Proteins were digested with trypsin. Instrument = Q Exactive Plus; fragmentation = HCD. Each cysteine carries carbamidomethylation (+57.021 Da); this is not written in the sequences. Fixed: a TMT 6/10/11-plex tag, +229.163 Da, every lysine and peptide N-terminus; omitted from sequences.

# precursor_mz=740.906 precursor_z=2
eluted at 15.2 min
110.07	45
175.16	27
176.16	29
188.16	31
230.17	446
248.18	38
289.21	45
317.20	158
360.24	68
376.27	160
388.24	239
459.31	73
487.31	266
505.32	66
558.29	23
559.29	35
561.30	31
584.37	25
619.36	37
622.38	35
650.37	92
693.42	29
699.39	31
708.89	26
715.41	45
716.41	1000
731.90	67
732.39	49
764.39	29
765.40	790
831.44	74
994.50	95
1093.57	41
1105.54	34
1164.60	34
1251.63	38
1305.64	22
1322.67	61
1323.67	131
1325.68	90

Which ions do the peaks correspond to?
376.27	y1
505.32	y2
619.36	y3
716.41	y4
831.44	y5
994.50	y6
1093.57	y7
317.20	b1
388.24	b2
487.31	b3
650.37	b4
765.40	b5
1105.54	b8
699.39	y4-NH3
289.21	a1
360.24	a2
459.31	a3
622.38	a4
731.90	prec-H2O²⁺
732.39	prec-NH3²⁺
230.17	cleaved tag

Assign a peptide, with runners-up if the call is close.
1. SAVYDPNEK: firm